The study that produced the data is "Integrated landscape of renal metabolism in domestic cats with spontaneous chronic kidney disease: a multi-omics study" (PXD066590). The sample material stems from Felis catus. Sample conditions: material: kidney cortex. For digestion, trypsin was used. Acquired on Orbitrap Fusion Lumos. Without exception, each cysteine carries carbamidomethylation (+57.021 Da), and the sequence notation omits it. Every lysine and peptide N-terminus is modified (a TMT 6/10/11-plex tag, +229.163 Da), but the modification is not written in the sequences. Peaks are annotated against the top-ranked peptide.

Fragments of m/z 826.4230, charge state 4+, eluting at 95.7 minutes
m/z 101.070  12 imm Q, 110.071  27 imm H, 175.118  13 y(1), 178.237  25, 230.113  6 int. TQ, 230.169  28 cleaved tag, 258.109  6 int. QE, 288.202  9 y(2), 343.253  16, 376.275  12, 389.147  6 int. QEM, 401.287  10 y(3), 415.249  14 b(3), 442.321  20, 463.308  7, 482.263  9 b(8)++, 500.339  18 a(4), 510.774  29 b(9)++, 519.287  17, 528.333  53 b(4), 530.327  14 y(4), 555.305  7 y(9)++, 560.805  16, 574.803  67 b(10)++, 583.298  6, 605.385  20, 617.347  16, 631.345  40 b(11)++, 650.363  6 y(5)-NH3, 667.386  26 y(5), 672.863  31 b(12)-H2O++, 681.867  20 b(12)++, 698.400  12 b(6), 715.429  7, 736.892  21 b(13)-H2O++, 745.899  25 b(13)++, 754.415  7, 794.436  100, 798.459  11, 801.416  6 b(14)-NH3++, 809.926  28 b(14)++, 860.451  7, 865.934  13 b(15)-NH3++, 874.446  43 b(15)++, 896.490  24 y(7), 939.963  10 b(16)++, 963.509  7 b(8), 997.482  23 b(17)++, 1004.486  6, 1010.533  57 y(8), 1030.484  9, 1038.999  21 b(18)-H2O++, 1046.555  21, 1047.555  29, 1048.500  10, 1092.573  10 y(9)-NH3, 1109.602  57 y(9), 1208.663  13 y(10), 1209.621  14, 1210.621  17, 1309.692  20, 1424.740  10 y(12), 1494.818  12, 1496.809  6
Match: GAGIP[Oxidation]GQHGQITQQEMDTVVNTQHEILR
Estimated confidence: 0.98
Modifications: oxidation on P5; Chemical formula: C136[13C]4H229N42[15N]O47S; Precursor mass error: -1.4 ppm; Explained intensity: 66%; From protein: L-type lectin-like domain-containing protein (LMAN1, A0ABI7XWC2); Observed mass: 3301.663 Da